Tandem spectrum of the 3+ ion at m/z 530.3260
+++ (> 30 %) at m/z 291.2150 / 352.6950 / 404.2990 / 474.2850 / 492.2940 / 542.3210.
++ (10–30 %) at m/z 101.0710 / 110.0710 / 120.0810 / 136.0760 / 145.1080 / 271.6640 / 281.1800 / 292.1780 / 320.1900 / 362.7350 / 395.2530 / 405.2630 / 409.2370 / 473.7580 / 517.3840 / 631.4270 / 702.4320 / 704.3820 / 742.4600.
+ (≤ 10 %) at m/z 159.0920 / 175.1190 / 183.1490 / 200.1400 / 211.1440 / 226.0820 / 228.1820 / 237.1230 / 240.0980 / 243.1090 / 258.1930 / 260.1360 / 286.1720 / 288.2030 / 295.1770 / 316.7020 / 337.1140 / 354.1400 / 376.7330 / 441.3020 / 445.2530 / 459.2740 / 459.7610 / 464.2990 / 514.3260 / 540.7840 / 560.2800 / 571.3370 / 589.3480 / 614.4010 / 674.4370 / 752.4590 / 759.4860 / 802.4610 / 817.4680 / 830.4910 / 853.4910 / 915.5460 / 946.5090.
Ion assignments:
101.0710	immonium Q
120.0810	immonium F
145.1080	whole tag
183.1490	int PL-CO
211.1440	int PL
243.1090	int QN
291.2150	y1
292.1780	b1
404.2990	y2
405.2630	b2
464.2990	a3
474.2850	b3-H2O
492.2940	b3
517.3840	y3
571.3370	b4-H2O
589.3480	b4
614.4010	y4-NH3
631.4270	y4
674.4370	a5
702.4320	b5
742.4600	y5-NH3
759.4860	y5
830.4910	b6
Possible peptides: {"[+144.1021]-FLSPLQQNLLK[+144.1021]": 0.99}
PTMs: an iTRAQ 4-plex tag on the N-terminus and an iTRAQ 4-plex tag on K11 | Bond coverage: 10 of 10 | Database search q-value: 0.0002 | Protein: UDP-glucose:glycoprotein glucosyltransferase 1 (Uggt1, Q6P5E4) | Species: Mus musculus | Neutral mass: 1587.956 Da

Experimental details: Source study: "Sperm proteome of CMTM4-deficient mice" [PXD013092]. The sample is from Mus musculus. Sample conditions: material: sperm; itraq mix: Cmtm4 knockout and wild type. Digest: trypsin. Instrument for these spectra: Q Exactive.